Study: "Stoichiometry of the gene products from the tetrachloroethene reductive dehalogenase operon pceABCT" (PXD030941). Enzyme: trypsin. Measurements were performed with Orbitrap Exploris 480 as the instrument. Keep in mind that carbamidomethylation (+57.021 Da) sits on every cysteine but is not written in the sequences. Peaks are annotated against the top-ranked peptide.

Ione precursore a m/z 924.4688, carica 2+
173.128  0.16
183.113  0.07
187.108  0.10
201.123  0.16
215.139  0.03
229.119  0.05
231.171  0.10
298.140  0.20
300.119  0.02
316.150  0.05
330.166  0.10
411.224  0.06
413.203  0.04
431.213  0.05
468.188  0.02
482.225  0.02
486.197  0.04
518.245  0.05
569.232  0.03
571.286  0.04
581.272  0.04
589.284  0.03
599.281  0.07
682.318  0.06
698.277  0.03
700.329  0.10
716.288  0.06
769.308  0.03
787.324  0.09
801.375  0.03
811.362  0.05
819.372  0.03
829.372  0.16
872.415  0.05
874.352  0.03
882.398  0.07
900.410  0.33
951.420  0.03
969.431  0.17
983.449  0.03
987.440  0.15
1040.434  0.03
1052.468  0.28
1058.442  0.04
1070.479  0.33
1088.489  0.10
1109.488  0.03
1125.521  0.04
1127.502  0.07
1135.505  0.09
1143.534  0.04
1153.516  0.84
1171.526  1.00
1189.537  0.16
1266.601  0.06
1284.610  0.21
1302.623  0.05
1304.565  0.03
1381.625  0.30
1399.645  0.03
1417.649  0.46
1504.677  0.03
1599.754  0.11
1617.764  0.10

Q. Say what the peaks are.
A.
231.171 y2
413.203 b4
599.281 b5
700.329 b6
829.372 b7
900.410 b8
987.440 b9
1088.489 b10
1189.537 b11
1302.623 b12
1417.649 b13
1617.764 b15
581.272 b5-H2O
682.318 b6-H2O
811.362 b7-H2O
882.398 b8-H2O
969.431 b9-H2O
1070.479 b10-H2O
1171.526 b11-H2O
1284.610 b12-H2O
1399.645 b13-H2O
1599.754 b15-H2O
571.286 a5
801.375 a7
872.415 a8
173.128 int. VT-CO
183.113 int. VT-H2O
201.123 int. VT
215.139 int. TL
229.119 int. LD
298.140 int. DVT-H2O
300.119 int. PDS
316.150 int. DVT
330.166 int. TLD
431.213 int. TTLD
486.197 int. PDSW
716.288 int. PDSWTE

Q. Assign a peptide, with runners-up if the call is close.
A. LPDSWTEASTTLDVTVL
Certainty: 0.95
Runners-up: PLDSWTEASTTLDVTVL, probability 0.05

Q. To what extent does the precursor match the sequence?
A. Error +1.6 ppm vs. calculated m/z 924.4673.

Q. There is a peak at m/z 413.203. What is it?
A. Peak m/z 413.203 -> b4: the first 4 residues (LPDS), charge 1+.

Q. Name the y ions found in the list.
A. y2.